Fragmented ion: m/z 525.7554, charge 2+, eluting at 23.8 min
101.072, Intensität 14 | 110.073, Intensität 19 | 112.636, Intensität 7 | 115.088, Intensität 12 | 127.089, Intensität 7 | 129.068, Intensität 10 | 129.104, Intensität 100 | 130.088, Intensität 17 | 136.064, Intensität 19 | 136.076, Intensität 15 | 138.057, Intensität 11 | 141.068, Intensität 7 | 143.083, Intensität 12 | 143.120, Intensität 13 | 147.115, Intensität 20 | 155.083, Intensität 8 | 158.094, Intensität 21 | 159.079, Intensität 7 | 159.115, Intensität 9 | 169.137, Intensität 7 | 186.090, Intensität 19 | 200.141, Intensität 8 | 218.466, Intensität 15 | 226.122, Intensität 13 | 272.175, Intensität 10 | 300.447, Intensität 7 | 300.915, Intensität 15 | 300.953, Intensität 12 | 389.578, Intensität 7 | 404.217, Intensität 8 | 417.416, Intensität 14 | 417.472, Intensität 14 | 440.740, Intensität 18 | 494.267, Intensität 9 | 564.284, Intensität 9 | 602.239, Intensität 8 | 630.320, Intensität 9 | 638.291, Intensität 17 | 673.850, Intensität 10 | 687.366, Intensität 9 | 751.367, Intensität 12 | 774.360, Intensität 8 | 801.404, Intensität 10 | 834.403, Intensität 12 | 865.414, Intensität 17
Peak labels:
147.115	y1 +K
638.291	y5
751.367	y6 +L
865.414	y7 +N
186.090	b2 +NA
129.104	y1-H2O
130.088	y1-NH3
158.094	a2
101.072	imm Q
Leading candidate: NANLSEQM[+15.9949]K [0.99]
PTMs: oxidation on M8; Formula: C41H71N13O17S; Calculated monoisotopic mass: 1049.4812 Da; Mass error: +14.3 ppm; Measured neutral mass: 1049.496 Da

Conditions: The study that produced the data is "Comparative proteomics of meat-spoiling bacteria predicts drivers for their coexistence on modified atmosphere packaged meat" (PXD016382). Sample conditions: material: bacterial cells; medium: meat simulation medium; time: exponential growth phase. Enzyme: trypsin. The peptide ions were fragmented by HCD; the mass spectrometer was Q Exactive HF-X.